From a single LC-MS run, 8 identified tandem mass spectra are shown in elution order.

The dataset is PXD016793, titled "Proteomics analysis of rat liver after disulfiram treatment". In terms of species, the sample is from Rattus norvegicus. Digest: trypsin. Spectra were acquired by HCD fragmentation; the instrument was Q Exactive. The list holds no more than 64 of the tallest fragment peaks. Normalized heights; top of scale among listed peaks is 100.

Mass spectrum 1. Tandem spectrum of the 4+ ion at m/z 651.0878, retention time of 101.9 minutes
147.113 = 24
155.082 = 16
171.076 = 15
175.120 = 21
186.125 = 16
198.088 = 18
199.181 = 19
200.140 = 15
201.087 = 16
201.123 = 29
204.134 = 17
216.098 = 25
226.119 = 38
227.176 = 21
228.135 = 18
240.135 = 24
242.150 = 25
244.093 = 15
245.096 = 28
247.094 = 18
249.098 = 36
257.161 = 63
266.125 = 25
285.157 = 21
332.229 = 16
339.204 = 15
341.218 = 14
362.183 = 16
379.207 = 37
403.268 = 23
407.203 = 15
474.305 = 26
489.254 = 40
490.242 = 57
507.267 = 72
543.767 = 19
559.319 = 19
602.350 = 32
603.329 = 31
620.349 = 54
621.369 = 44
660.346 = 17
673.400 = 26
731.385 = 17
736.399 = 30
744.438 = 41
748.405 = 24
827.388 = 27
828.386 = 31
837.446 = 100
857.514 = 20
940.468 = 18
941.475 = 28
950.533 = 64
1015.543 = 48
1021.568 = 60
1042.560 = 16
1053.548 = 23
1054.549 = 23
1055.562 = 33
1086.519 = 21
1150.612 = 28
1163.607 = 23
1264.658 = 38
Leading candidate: QHLQIQSSQSSLNEAITDFAAGKK [almost certain]
Modified residues: none
Theoretical neutral mass: 2600.3194 Da
Bonds covered: 16 of 23
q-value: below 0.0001
Precursor neutral mass: 2600.322 Da
Stretches of unproven order: Q1-H2, S7-L12, G22-K23
What each peak is:
147.113 = 24 <y(1)>
155.082 = 16 <unassigned>
171.076 = 15 <unassigned>
175.120 = 21 <unassigned>
186.125 = 16 <internal GK>
198.088 = 18 <internal QS-H2O>
199.181 = 19 <unassigned>
200.140 = 15 <internal LN-CO>
201.087 = 16 <internal EA>
201.123 = 29 <internal SL>
204.134 = 17 <unassigned>
216.098 = 25 <internal QS>
226.119 = 38 <unassigned>
227.176 = 21 <unassigned>
228.135 = 18 <internal LN>
240.135 = 24 <unassigned>
242.150 = 25 <internal LQ>
244.093 = 15 <internal NE>
245.096 = 28 <unassigned>
247.094 = 18 <unassigned>
249.098 = 36 <b(2)-NH3>
257.161 = 63 <internal AGK>
266.125 = 25 <b(2)>
285.157 = 21 <unassigned>
332.229 = 16 <y(3)>
339.204 = 15 <unassigned>
341.218 = 14 <unassigned>
362.183 = 16 <b(3)-NH3>
379.207 = 37 <b(3)>
403.268 = 23 <y(4)>
407.203 = 15 <unassigned>
474.305 = 26 <y(5)>
489.254 = 40 <b(4)-H2O>
490.242 = 57 <b(4)-NH3>
507.267 = 72 <b(4)>
543.767 = 19 <unassigned>
559.319 = 19 <unassigned>
602.350 = 32 <unassigned>
603.329 = 31 <b(5)-NH3>
620.349 = 54 <b(5)>
621.369 = 44 <y(6)>
660.346 = 17 <b(12)-H2O 2+>
673.400 = 26 <unassigned>
731.385 = 17 <b(6)-NH3>
736.399 = 30 <y(7)>
744.438 = 41 <unassigned>
748.405 = 24 <b(6)>
827.388 = 27 <unassigned>
828.386 = 31 <unassigned>
837.446 = 100 <y(8)>
857.514 = 20 <unassigned>
940.468 = 18 <unassigned>
941.475 = 28 <unassigned>
950.533 = 64 <y(9)>
1015.543 = 48 <unassigned>
1021.568 = 60 <y(10)>
1042.560 = 16 <unassigned>
1053.548 = 23 <unassigned>
1054.549 = 23 <unassigned>
1055.562 = 33 <unassigned>
1086.519 = 21 <unassigned>
1150.612 = 28 <y(11)>
1163.607 = 23 <unassigned>
1264.658 = 38 <y(12)>

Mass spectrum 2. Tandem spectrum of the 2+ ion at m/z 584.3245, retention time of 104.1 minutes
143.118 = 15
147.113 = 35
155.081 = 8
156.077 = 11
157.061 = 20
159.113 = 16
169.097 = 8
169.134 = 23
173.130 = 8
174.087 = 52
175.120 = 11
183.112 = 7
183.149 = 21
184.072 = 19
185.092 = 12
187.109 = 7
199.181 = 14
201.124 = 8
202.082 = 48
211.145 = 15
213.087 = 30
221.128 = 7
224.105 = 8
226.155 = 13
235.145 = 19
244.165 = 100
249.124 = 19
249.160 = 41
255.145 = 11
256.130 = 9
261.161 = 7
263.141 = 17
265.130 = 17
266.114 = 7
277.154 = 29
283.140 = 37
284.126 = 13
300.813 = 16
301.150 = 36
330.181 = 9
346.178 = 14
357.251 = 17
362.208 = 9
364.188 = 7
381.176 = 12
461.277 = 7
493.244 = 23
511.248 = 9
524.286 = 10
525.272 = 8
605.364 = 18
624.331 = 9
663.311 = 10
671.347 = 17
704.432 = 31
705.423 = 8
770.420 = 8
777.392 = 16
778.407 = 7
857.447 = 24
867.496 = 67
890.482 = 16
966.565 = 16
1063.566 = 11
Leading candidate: NSVYVTFLPK [almost certain]
Modified residues: none
Theoretical neutral mass: 1166.6336 Da
Bonds covered: 7 of 9
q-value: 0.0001
Precursor neutral mass: 1166.634 Da
Stretches of unproven order: N1-S2, T6-F7
What each peak is:
143.118 = 15 <unassigned>
147.113 = 35 <y(1)>
155.081 = 8 <unassigned>
156.077 = 11 <unassigned>
157.061 = 20 <unassigned>
159.113 = 16 <internal SV-CO>
169.097 = 8 <internal SV-H2O>
169.134 = 23 <unassigned>
173.130 = 8 <internal VT-CO>
174.087 = 52 <a(2)>
175.120 = 11 <unassigned>
183.112 = 7 <internal VT-H2O>
183.149 = 21 <internal LP-CO>
184.072 = 19 <b(2)-H2O>
185.092 = 12 <unassigned>
187.109 = 7 <internal SV>
199.181 = 14 <unassigned>
201.124 = 8 <internal VT>
202.082 = 48 <b(2)>
211.145 = 15 <internal LP>
213.087 = 30 <unassigned>
221.128 = 7 <internal TF-CO>
224.105 = 8 <unassigned>
226.155 = 13 <y(2)-H2O>
235.145 = 19 <internal VY-CO>
244.165 = 100 <y(2)>
249.124 = 19 <internal TF>
249.160 = 41 <unassigned>
255.145 = 11 <unassigned>
256.130 = 9 <unassigned>
261.161 = 7 <internal FL>
263.141 = 17 <internal VY>
265.130 = 17 <unassigned>
266.114 = 7 <unassigned>
277.154 = 29 <unassigned>
283.140 = 37 <b(3)-H2O>
284.126 = 13 <b(3)-NH3>
300.813 = 16 <unassigned>
301.150 = 36 <b(3)>
330.181 = 9 <unassigned>
346.178 = 14 <internal YVT-H2O>
357.251 = 17 <y(3)>
362.208 = 9 <internal VYV>
364.188 = 7 <internal YVT>
381.176 = 12 <unassigned>
461.277 = 7 <internal VTFL>
493.244 = 23 <unassigned>
511.248 = 9 <unassigned>
524.286 = 10 <unassigned>
525.272 = 8 <unassigned>
605.364 = 18 <y(5)>
624.331 = 9 <unassigned>
663.311 = 10 <unassigned>
671.347 = 17 <unassigned>
704.432 = 31 <y(6)>
705.423 = 8 <unassigned>
770.420 = 8 <unassigned>
777.392 = 16 <unassigned>
778.407 = 7 <unassigned>
857.447 = 24 <unassigned>
867.496 = 67 <y(7)>
890.482 = 16 <unassigned>
966.565 = 16 <y(8)>
1063.566 = 11 <unassigned>

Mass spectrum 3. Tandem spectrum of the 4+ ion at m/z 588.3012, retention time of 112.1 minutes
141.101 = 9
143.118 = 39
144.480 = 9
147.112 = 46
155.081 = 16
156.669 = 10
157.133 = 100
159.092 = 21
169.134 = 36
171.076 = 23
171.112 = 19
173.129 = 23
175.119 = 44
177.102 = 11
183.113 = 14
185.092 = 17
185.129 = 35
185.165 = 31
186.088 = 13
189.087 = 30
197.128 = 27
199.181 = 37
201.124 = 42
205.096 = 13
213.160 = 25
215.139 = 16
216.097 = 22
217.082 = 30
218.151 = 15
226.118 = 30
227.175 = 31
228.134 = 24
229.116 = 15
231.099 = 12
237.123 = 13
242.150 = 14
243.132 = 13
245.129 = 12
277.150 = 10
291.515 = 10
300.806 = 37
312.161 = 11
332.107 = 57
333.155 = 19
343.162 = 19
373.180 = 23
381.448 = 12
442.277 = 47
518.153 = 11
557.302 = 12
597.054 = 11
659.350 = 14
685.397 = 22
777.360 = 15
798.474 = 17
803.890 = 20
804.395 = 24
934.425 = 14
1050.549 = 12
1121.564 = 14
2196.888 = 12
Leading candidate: AIQGFVQTYYEDHLKDLGPR [highly likely]
Modified residues: none
Theoretical neutral mass: 2349.1753 Da
Bonds covered: 8 of 19
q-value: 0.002
Precursor neutral mass: 2349.176 Da
Stretches of unproven order: A1-I2, Q3-Q7, T8-E11, D12-H13, L17-P19
What each peak is:
141.101 = 9 <unassigned>
143.118 = 39 <unassigned>
144.480 = 9 <unassigned>
147.112 = 46 <unassigned>
155.081 = 16 <unassigned>
156.669 = 10 <unassigned>
157.133 = 100 <a(2)>
159.092 = 21 <unassigned>
169.134 = 36 <unassigned>
171.076 = 23 <unassigned>
171.112 = 19 <unassigned>
173.129 = 23 <unassigned>
175.119 = 44 <y(1)>
177.102 = 11 <unassigned>
183.113 = 14 <unassigned>
185.092 = 17 <unassigned>
185.129 = 35 <b(2)>
185.165 = 31 <unassigned>
186.088 = 13 <unassigned>
189.087 = 30 <unassigned>
197.128 = 27 <unassigned>
199.181 = 37 <unassigned>
201.124 = 42 <unassigned>
205.096 = 13 <unassigned>
213.160 = 25 <unassigned>
215.139 = 16 <unassigned>
216.097 = 22 <unassigned>
217.082 = 30 <unassigned>
218.151 = 15 <unassigned>
226.118 = 30 <unassigned>
227.175 = 31 <unassigned>
228.134 = 24 <unassigned>
229.116 = 15 <unassigned>
231.099 = 12 <unassigned>
237.123 = 13 <unassigned>
242.150 = 14 <unassigned>
243.132 = 13 <unassigned>
245.129 = 12 <unassigned>
277.150 = 10 <unassigned>
291.515 = 10 <unassigned>
300.806 = 37 <unassigned>
312.161 = 11 <y(3)-NH3>
332.107 = 57 <unassigned>
333.155 = 19 <internal QGF>
343.162 = 19 <unassigned>
373.180 = 23 <unassigned>
381.448 = 12 <unassigned>
442.277 = 47 <y(4)>
518.153 = 11 <unassigned>
557.302 = 12 <y(5)>
597.054 = 11 <unassigned>
659.350 = 14 <unassigned>
685.397 = 22 <y(6)>
777.360 = 15 <unassigned>
798.474 = 17 <y(7)>
803.890 = 20 <y(13) 2+>
804.395 = 24 <y(13) 2+ isotope>
934.425 = 14 <unassigned>
1050.549 = 12 <y(9)>
1121.564 = 14 <unassigned>
2196.888 = 12 <unassigned>

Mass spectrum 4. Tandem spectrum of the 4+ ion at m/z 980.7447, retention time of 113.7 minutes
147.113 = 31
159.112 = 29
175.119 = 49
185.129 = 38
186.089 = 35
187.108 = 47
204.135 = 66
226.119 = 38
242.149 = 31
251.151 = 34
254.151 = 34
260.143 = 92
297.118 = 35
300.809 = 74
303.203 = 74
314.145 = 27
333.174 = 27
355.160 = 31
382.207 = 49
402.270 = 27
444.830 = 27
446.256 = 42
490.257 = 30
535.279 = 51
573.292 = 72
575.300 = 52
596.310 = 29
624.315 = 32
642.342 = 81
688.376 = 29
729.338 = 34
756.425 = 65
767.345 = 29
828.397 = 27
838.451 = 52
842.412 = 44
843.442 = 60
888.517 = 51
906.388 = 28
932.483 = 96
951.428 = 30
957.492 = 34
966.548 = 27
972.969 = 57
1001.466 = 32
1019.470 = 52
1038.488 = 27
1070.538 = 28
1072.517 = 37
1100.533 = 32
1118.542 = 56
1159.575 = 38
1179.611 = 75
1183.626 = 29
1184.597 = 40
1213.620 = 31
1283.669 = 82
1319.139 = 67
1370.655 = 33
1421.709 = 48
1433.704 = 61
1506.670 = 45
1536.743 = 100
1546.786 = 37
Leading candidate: VSMKPEFLHLTPGVQLETGGDHLGQQYNSPQEVVGK [highly likely]
Modified residues: none
Theoretical neutral mass: 3918.9574 Da
Bonds covered: 15 of 35
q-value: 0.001
Precursor neutral mass: 3918.950 Da
Stretches of unproven order: V1-S2, M3-L8, L10-T11, P12-G13, V14-D21, G24-Y27, P30-E32
What each peak is:
147.113 = 31 <y(1)>
159.112 = 29 <a(2)>
175.119 = 49 <unassigned>
185.129 = 38 <unassigned>
186.089 = 35 <unassigned>
187.108 = 47 <b(2)>
204.135 = 66 <y(2)>
226.119 = 38 <unassigned>
242.149 = 31 <unassigned>
251.151 = 34 <unassigned>
254.151 = 34 <internal PGV>
260.143 = 92 <unassigned>
297.118 = 35 <unassigned>
300.809 = 74 <unassigned>
303.203 = 74 <y(3)>
314.145 = 27 <internal GQQ>
333.174 = 27 <unassigned>
355.160 = 31 <internal PQE>
382.207 = 49 <internal PGVQ>
402.270 = 27 <y(4)>
444.830 = 27 <unassigned>
446.256 = 42 <unassigned>
490.257 = 30 <unassigned>
535.279 = 51 <b(9) 2+>
573.292 = 72 <unassigned>
575.300 = 52 <unassigned>
596.310 = 29 <unassigned>
624.315 = 32 <internal PEFLH>
642.342 = 81 <b(11) 2+>
688.376 = 29 <unassigned>
729.338 = 34 <unassigned>
756.425 = 65 <y(7)>
767.345 = 29 <unassigned>
828.397 = 27 <y(23) 3+>
838.451 = 52 <unassigned>
842.412 = 44 <y(15) 2+>
843.442 = 60 <y(8)>
888.517 = 51 <unassigned>
906.388 = 28 <unassigned>
932.483 = 96 <b(8)>
951.428 = 30 <unassigned>
957.492 = 34 <y(9)>
966.548 = 27 <unassigned>
972.969 = 57 <unassigned>
1001.466 = 32 <unassigned>
1019.470 = 52 <unassigned>
1038.488 = 27 <unassigned>
1070.538 = 28 <unassigned>
1072.517 = 37 <unassigned>
1100.533 = 32 <unassigned>
1118.542 = 56 <unassigned>
1159.575 = 38 <unassigned>
1179.611 = 75 <unassigned>
1183.626 = 29 <unassigned>
1184.597 = 40 <unassigned>
1213.620 = 31 <unassigned>
1283.669 = 82 <b(11)>
1319.139 = 67 <y(25) 2+>
1370.655 = 33 <unassigned>
1421.709 = 48 <unassigned>
1433.704 = 61 <y(13)>
1506.670 = 45 <unassigned>
1536.743 = 100 <unassigned>
1546.786 = 37 <y(14)>

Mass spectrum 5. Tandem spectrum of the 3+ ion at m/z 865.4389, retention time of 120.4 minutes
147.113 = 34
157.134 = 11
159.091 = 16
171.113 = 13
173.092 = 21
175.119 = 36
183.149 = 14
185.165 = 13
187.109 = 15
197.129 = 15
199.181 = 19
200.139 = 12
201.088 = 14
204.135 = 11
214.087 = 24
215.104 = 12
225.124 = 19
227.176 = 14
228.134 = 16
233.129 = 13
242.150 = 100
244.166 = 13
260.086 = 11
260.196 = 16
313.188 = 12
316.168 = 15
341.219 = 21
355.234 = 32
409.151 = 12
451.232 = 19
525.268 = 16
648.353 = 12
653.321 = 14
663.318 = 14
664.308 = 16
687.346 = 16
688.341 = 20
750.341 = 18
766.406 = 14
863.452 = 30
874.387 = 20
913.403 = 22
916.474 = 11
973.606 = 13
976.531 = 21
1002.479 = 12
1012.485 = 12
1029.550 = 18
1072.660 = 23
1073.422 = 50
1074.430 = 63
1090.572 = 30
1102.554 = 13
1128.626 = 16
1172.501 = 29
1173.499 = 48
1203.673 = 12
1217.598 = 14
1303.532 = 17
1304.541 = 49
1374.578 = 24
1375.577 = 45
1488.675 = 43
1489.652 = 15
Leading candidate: FM[Oxidation]NSHLQKPYEINLMEELTLK [highly likely]
Modified residues: oxidation on M2
Theoretical neutral mass: 2593.2920 Da
Bonds covered: 9 of 20
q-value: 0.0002
Precursor neutral mass: 2593.295 Da
Stretches of unproven order: F1-N3, S4-Q7, P9-E11, M15-T19
What each peak is:
147.113 = 34 <y(1)>
157.134 = 11 <unassigned>
159.091 = 16 <unassigned>
171.113 = 13 <unassigned>
173.092 = 21 <unassigned>
175.119 = 36 <unassigned>
183.149 = 14 <unassigned>
185.165 = 13 <unassigned>
187.109 = 15 <unassigned>
197.129 = 15 <unassigned>
199.181 = 19 <unassigned>
200.139 = 12 <unassigned>
201.088 = 14 <unassigned>
204.135 = 11 <unassigned>
214.087 = 24 <unassigned>
215.104 = 12 <unassigned>
225.124 = 19 <unassigned>
227.176 = 14 <unassigned>
228.134 = 16 <unassigned>
233.129 = 13 <unassigned>
242.150 = 100 <unassigned>
244.166 = 13 <unassigned>
260.086 = 11 <unassigned>
260.196 = 16 <y(2)>
313.188 = 12 <unassigned>
316.168 = 15 <unassigned>
341.219 = 21 <unassigned>
355.234 = 32 <unassigned>
409.151 = 12 <b(3)>
451.232 = 19 <unassigned>
525.268 = 16 <unassigned>
648.353 = 12 <unassigned>
653.321 = 14 <unassigned>
663.318 = 14 <unassigned>
664.308 = 16 <unassigned>
687.346 = 16 <unassigned>
688.341 = 20 <unassigned>
750.341 = 18 <unassigned>
766.406 = 14 <unassigned>
863.452 = 30 <y(7)>
874.387 = 20 <b(7)>
913.403 = 22 <unassigned>
916.474 = 11 <y(15)-NH3 2+>
973.606 = 13 <unassigned>
976.531 = 21 <y(8)>
1002.479 = 12 <b(8)>
1012.485 = 12 <unassigned>
1029.550 = 18 <unassigned>
1072.660 = 23 <unassigned>
1073.422 = 50 <unassigned>
1074.430 = 63 <unassigned>
1090.572 = 30 <y(9)>
1102.554 = 13 <unassigned>
1128.626 = 16 <unassigned>
1172.501 = 29 <unassigned>
1173.499 = 48 <unassigned>
1203.673 = 12 <y(10)>
1217.598 = 14 <unassigned>
1303.532 = 17 <unassigned>
1304.541 = 49 <unassigned>
1374.578 = 24 <unassigned>
1375.577 = 45 <unassigned>
1488.675 = 43 <unassigned>
1489.652 = 15 <unassigned>
Further peaks fit a co-eluting peptide: LQLAMVC[Carbamidomethyl]YSPDFER (2+), giving 175.119 y(1), 242.150 b(2), 355.234 b(3), 451.232 y(3), 750.341 y(6), 913.403 y(7), 1172.501 y(9), 1303.532 y(10), 1374.578 y(11)

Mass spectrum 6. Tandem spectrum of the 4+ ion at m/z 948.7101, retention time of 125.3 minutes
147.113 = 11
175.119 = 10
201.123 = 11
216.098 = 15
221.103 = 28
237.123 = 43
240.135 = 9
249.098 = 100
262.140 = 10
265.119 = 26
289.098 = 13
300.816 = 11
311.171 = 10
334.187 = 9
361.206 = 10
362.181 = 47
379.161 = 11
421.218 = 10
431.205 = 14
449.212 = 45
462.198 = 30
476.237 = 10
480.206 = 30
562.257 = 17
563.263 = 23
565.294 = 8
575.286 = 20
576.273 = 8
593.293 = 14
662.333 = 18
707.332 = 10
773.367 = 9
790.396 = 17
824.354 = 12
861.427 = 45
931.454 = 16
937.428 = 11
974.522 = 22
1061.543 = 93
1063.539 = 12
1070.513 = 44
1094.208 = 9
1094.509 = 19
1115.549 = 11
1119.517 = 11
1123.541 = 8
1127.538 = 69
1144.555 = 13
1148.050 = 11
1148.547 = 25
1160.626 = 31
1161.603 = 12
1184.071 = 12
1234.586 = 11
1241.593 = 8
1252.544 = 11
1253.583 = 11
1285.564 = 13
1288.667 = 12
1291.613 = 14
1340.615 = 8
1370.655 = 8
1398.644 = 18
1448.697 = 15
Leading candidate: [Gln->pyro-Glu]-QHLSPVNTAYFQKPLLLHQGHM[Oxidation]EWLFDSEGNR [highly likely]
Modified residues: cyclisation to pyroglutamate on the N-terminus and oxidation on M22
Theoretical neutral mass: 3790.8314 Da
Bonds covered: 12 of 31
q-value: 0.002
Precursor neutral mass: 3790.811 Da
Stretches of unproven order: Q1-H2, P5-A9, Q12-K13, P14-M22, E23-W24, F26-D27, S28-N31
What each peak is:
147.113 = 11 <unassigned>
175.119 = 10 <y(1)>
201.123 = 11 <unassigned>
216.098 = 15 <unassigned>
221.103 = 28 <a(2)>
237.123 = 43 <unassigned>
240.135 = 9 <unassigned>
249.098 = 100 <b(2)>
262.140 = 10 <unassigned>
265.119 = 26 <unassigned>
289.098 = 13 <unassigned>
300.816 = 11 <unassigned>
311.171 = 10 <internal PVN>
334.187 = 9 <a(3)>
361.206 = 10 <unassigned>
362.181 = 47 <b(3)>
379.161 = 11 <unassigned>
421.218 = 10 <a(4)>
431.205 = 14 <b(4)-H2O>
449.212 = 45 <b(4)>
462.198 = 30 <unassigned>
476.237 = 10 <unassigned>
480.206 = 30 <unassigned>
562.257 = 17 <y(5)>
563.263 = 23 <unassigned>
565.294 = 8 <unassigned>
575.286 = 20 <unassigned>
576.273 = 8 <unassigned>
593.293 = 14 <unassigned>
662.333 = 18 <unassigned>
707.332 = 10 <unassigned>
773.367 = 9 <unassigned>
790.396 = 17 <unassigned>
824.354 = 12 <y(7)>
861.427 = 45 <unassigned>
931.454 = 16 <b(9)>
937.428 = 11 <y(8)>
974.522 = 22 <unassigned>
1061.543 = 93 <unassigned>
1063.539 = 12 <unassigned>
1070.513 = 44 <unassigned>
1094.208 = 9 <unassigned>
1094.509 = 19 <b(10)>
1115.549 = 11 <unassigned>
1119.517 = 11 <unassigned>
1123.541 = 8 <unassigned>
1127.538 = 69 <unassigned>
1144.555 = 13 <unassigned>
1148.050 = 11 <y(19) 2+>
1148.547 = 25 <y(19) 2+ isotope>
1160.626 = 31 <unassigned>
1161.603 = 12 <unassigned>
1184.071 = 12 <unassigned>
1234.586 = 11 <unassigned>
1241.593 = 8 <b(11)>
1252.544 = 11 <y(10)>
1253.583 = 11 <unassigned>
1285.564 = 13 <unassigned>
1288.667 = 12 <unassigned>
1291.613 = 14 <unassigned>
1340.615 = 8 <unassigned>
1370.655 = 8 <unassigned>
1398.644 = 18 <unassigned>
1448.697 = 15 <unassigned>

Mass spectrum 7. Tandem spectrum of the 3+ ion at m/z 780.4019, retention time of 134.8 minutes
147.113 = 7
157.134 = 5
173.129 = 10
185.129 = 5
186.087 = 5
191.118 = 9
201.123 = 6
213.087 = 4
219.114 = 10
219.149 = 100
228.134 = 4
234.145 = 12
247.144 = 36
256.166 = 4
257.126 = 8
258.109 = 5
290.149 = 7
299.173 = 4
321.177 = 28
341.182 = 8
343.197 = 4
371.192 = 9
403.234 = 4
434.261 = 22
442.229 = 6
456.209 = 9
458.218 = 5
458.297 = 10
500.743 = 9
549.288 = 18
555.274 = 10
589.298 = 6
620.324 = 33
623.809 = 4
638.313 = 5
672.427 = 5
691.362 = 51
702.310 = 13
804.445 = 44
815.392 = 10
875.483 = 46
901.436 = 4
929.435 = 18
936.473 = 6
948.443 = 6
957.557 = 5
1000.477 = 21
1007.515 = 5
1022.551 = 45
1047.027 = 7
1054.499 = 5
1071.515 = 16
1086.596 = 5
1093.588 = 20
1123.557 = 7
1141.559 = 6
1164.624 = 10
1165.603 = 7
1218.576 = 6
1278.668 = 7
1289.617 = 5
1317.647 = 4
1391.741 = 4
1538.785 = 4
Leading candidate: VFPDKDVM[Oxidation]LNAAFALAADISSK [almost certain]
Modified residues: oxidation on M8
Theoretical neutral mass: 2338.1879 Da
Bonds covered: 16 of 21
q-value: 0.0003
Precursor neutral mass: 2338.184 Da
Stretches of unproven order: V1-F2, P3-V7
What each peak is:
147.113 = 7 <y(1)>
157.134 = 5 <internal AL-CO>
173.129 = 10 <internal IS-CO>
185.129 = 5 <internal AL>
186.087 = 5 <internal NA>
191.118 = 9 <internal AF-CO>
201.123 = 6 <internal IS>
213.087 = 4 <internal PD>
219.114 = 10 <internal AF>
219.149 = 100 <a(2)>
228.134 = 4 <internal LN>
234.145 = 12 <y(2)>
247.144 = 36 <b(2)>
256.166 = 4 <internal ALA>
257.126 = 8 <internal NAA>
258.109 = 5 <internal AAD>
290.149 = 7 <internal AAF>
299.173 = 4 <internal LNA>
321.177 = 28 <y(3)>
341.182 = 8 <internal PDK>
343.197 = 4 <internal KDV>
371.192 = 9 <internal LAAD>
403.234 = 4 <internal AFAL>
434.261 = 22 <y(4)>
442.229 = 6 <unassigned>
456.209 = 9 <internal PDKD>
458.218 = 5 <unassigned>
458.297 = 10 <unassigned>
500.743 = 9 <unassigned>
549.288 = 18 <y(5)>
555.274 = 10 <internal PDKDV>
589.298 = 6 <unassigned>
620.324 = 33 <y(6)>
623.809 = 4 <b(11) 2+>
638.313 = 5 <unassigned>
672.427 = 5 <unassigned>
691.362 = 51 <y(7)>
702.310 = 13 <internal PDKDVM[Oxidation]>
804.445 = 44 <y(8)>
815.392 = 10 <unassigned>
875.483 = 46 <y(9)>
901.436 = 4 <unassigned>
929.435 = 18 <unassigned>
936.473 = 6 <unassigned>
948.443 = 6 <b(8)>
957.557 = 5 <unassigned>
1000.477 = 21 <unassigned>
1007.515 = 5 <unassigned>
1022.551 = 45 <y(10)>
1047.027 = 7 <y(20) 2+>
1054.499 = 5 <unassigned>
1071.515 = 16 <unassigned>
1086.596 = 5 <unassigned>
1093.588 = 20 <y(11)>
1123.557 = 7 <unassigned>
1141.559 = 6 <unassigned>
1164.624 = 10 <y(12)>
1165.603 = 7 <unassigned>
1218.576 = 6 <unassigned>
1278.668 = 7 <y(13)>
1289.617 = 5 <unassigned>
1317.647 = 4 <b(12)>
1391.741 = 4 <y(14)>
1538.785 = 4 <y(15)>

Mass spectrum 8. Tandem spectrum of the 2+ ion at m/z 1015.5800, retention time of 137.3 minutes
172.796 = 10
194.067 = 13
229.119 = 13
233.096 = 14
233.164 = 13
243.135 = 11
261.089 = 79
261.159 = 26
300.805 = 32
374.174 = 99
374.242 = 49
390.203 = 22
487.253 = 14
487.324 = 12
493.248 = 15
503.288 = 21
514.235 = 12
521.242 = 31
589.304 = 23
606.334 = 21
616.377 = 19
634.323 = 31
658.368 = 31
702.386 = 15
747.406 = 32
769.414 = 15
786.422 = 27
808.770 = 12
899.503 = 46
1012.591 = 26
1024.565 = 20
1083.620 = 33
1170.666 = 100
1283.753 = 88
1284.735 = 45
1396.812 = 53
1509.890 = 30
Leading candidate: MELFLLLSAILQHFNLK [almost certain]
Modified residues: none
Theoretical neutral mass: 2029.1434 Da
Bonds covered: 12 of 16
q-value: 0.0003
Precursor neutral mass: 2029.145 Da
Stretches of unproven order: M1-E2, H13-F14, N15-K17
What each peak is:
172.796 = 10 <unassigned>
194.067 = 13 <unassigned>
229.119 = 13 <unassigned>
233.096 = 14 <a(2)>
233.164 = 13 <internal LF-CO>
243.135 = 11 <unassigned>
261.089 = 79 <b(2)>
261.159 = 26 <internal LF>
300.805 = 32 <unassigned>
374.174 = 99 <b(3)>
374.242 = 49 <y(3)>
390.203 = 22 <internal ELF>
487.253 = 14 <unassigned>
487.324 = 12 <internal LFLL>
493.248 = 15 <a(4)>
503.288 = 21 <unassigned>
514.235 = 12 <unassigned>
521.242 = 31 <b(4)>
589.304 = 23 <unassigned>
606.334 = 21 <unassigned>
616.377 = 19 <unassigned>
634.323 = 31 <b(5)>
658.368 = 31 <y(5)>
702.386 = 15 <unassigned>
747.406 = 32 <b(6)>
769.414 = 15 <y(6)-NH3>
786.422 = 27 <y(6)>
808.770 = 12 <unassigned>
899.503 = 46 <y(7)>
1012.591 = 26 <y(8)>
1024.565 = 20 <unassigned>
1083.620 = 33 <y(9)>
1170.666 = 100 <y(10)>
1283.753 = 88 <y(11)>
1284.735 = 45 <unassigned>
1396.812 = 53 <y(12)>
1509.890 = 30 <y(13)>